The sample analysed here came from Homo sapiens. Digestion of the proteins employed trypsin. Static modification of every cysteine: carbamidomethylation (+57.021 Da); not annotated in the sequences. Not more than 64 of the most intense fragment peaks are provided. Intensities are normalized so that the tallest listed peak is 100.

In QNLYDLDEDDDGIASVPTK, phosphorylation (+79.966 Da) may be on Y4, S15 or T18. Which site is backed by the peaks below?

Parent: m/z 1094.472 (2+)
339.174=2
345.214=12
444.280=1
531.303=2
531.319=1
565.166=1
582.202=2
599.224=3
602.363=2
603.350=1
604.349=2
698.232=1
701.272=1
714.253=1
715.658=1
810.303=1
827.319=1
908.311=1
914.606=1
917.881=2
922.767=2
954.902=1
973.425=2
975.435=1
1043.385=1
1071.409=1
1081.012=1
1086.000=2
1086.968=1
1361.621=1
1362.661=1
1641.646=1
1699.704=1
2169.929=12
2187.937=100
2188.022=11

The modification is located at Y4, i.e. QNLY(ph)DLDEDDDGIASVPTK. b4 at 599.224, y6 at 602.363 and b6 at 827.319 will fit Y4 but will not fit S15. Agreement with y3 at 345.214, b4 at 599.224 and y6 at 602.363 is found for Y4 but not for T18.

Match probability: 0.99
Fragment annotation:
339.174	b3-NH3
345.214	y3
444.280	y4
531.319	y5
582.202	b4-NH3
599.224	b4
602.363	y6
714.253	b5
810.303	b6-NH3
827.319	b6
973.425	y17²⁺
1071.409	b8
1361.621	y13
2187.937	prec